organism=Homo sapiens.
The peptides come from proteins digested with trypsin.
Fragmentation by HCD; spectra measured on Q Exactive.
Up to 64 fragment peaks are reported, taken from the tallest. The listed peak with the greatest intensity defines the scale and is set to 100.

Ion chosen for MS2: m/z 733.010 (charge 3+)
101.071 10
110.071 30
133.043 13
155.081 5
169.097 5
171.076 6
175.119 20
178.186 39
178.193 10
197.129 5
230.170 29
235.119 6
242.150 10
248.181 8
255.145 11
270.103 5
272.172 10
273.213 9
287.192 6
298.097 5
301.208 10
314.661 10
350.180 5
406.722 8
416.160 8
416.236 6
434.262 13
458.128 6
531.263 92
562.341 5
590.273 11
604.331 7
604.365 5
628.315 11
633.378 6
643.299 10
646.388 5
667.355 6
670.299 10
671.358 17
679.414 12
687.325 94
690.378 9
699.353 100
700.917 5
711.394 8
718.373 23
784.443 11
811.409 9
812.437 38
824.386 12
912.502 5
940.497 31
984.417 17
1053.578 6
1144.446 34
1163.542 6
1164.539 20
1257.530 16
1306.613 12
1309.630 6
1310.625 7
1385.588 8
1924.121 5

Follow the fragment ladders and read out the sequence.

Precursor m/z = 733.010, charge = 3+, neutral mass = 2196.008 Da.

y series, reading in from the C-terminus, initial value water plus a proton (19.018):
y1 175.119: +156.101 = R
y2 272.172: +97.053 = P
y? 590.273: +318.101 = a gap (residues unknown)
y? 687.325: +97.052 = P
y? 824.386: +137.061 = H
y? 984.417: +160.031 = C(+57.02)
y? 1144.446: +160.029 = C(+57.02)
y? 1257.530: +113.084 = L/I
y? 1385.588: +128.058 = Q
Between the last y ion and the whole peptide (MH+): 811.43 = a gap (residues unknown)

Here is the b series, read from the N-terminus and starting from a proton (1.007):
b1 287.192: +286.185 = G with the terminal +229.16
b2 416.236: +129.044 = E
b3 531.263: +115.027 = D
b4 628.315: +97.052 = P
b5 699.353: +71.038 = A
b6 812.437: +113.084 = L/I
b7 940.497: +128.060 = Q
b8 1053.578: +113.081 = L/I

From these steps alone: (+229.16)-GEDPALQLC(+57.02)C(+57.02)HP<gap 318.101>PR. I and L are not distinguished.

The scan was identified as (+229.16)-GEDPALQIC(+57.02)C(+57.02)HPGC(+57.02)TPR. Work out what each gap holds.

318.101: GC(+57.02)T, 318.100 by calculation
The whole peptide comes to 2196.008 Da, against 2196.008 measured.

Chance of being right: 99%
Peak identities:
175.119 → y1
272.172 → y2
590.273 → y5
687.325 → y6
824.386 → y7
984.417 → y8
1144.446 → y9
1257.530 → y10
1385.588 → y11
287.192 → b1
416.236 → b2
531.263 → b3
628.315 → b4
699.353 → b5
812.437 → b6
940.497 → b7
1053.578 → b8
255.145 → y2-17
670.299 → y6-17
671.358 → a5
784.443 → a6
912.502 → a7
155.081 → int PG
169.097 → int PA
235.119 → int HP
242.150 → int LQ
270.103 → int C(+57.02)H-28
298.097 → int C(+57.02)H
416.160 → int PGC(+57.02)T
458.128 → int C(+57.02)C(+57.02)H
101.071 → Q immonium
110.071 → H immonium
133.043 → C(cam) immonium
230.170 → intact tag